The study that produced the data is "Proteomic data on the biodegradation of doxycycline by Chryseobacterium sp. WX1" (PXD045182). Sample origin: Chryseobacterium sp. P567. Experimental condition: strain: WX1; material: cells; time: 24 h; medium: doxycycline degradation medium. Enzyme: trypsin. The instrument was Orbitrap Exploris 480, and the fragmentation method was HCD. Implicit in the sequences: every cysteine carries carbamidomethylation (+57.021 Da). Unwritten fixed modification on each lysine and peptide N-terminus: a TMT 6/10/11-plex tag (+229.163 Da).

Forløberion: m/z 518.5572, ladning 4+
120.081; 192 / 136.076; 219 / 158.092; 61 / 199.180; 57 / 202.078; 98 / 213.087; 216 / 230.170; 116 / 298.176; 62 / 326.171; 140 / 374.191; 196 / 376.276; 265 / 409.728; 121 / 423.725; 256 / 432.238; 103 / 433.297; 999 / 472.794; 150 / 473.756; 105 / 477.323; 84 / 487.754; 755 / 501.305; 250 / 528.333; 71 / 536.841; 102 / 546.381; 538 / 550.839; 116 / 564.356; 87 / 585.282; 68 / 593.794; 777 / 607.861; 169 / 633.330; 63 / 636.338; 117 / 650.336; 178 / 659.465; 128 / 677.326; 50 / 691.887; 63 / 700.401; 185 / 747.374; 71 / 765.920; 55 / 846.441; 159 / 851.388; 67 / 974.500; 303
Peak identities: y1 (376.276), y2 (433.297), y3 (546.381), y4 (659.465), b3 (633.330), b4 (747.374), b4^2 (374.191), b5 (846.441), b5^2 (423.725), b6 (974.500), b6^2 (487.754), b8^2 (593.794), b9^2 (650.336), b8-NH3^2 (585.282), internal PD (213.087), internal PDI (326.171), tag ion (230.170)
Peptide matches:
* HHENVQPDILILGK (confidence 99%)
Chemical formula: C88[13C]8H157N23[15N]2O25
Theoretical neutral mass: 2070.1992 Da
Precursor error: +0.3 ppm
Share of listed intensity explained: 67%
Cleavages seen: 10 of 13
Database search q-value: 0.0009
Protein match: ornithine aminotransferase (rocD, A0AAD0YWK2)